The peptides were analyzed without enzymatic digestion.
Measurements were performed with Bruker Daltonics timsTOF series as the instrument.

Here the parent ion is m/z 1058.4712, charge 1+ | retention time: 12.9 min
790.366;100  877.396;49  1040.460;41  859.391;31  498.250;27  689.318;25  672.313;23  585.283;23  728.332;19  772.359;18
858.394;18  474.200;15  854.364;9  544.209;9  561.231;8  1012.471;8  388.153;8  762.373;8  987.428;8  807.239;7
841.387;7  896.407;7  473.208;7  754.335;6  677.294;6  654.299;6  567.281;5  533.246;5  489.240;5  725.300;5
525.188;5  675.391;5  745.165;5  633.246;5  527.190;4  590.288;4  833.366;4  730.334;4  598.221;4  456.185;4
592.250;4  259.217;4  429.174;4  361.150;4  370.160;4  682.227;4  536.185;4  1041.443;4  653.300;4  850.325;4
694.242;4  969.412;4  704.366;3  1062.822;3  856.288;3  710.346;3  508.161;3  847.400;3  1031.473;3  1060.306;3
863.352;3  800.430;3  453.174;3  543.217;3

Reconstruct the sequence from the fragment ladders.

Neutral mass 1057.464 Da (precursor m/z 1058.4712, 1+).

From the C-terminus, the y series, with water plus one proton (19.018) as its origin:
y ion 370.160: +351.142 = an unread stretch
y ion 498.250: +128.090 = K
y ion 585.283: +87.033 = S
y ion 672.313: +87.030 = S
y ion 858.394: +186.081 = W
y ion 987.428: +129.034 = E
MH+ minus the last y ion: 71.04 = A

The b ladder begins at 1.007 (a proton) and is read from the N-terminus:
b ion 474.200: +473.193 = an unread stretch
b ion 561.231: +87.031 = S
b ion 689.318: +128.087 = K
b ion 790.366: +101.048 = T
b ion 877.396: +87.030 = S
From the last b ion up to MH+ less water: 163.06 = Y

Peptide match AEWSSKTSY; calc. mass 1057.472 Da.

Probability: 99%
Peak assignments: 361.150 -> WSS internal | 370.160 -> y3 | 456.185 -> b4-18 | 474.200 -> b4 | 489.240 -> WSSK internal | 498.250 -> y4 | 543.217 -> b5-18 | 561.231 -> b5 | 567.281 -> y5-18 | 585.283 -> y5 | 654.299 -> y6-18 | 672.313 -> y6 | 689.318 -> b6 | 762.373 -> a7 | 772.359 -> b7-18 | 790.366 -> b7 | 858.394 -> y7 | 859.391 -> b8-18 | 877.396 -> b8 | 969.412 -> y8-18 | 987.428 -> y8 | 1040.460 -> p-18 | 1041.443 -> p-17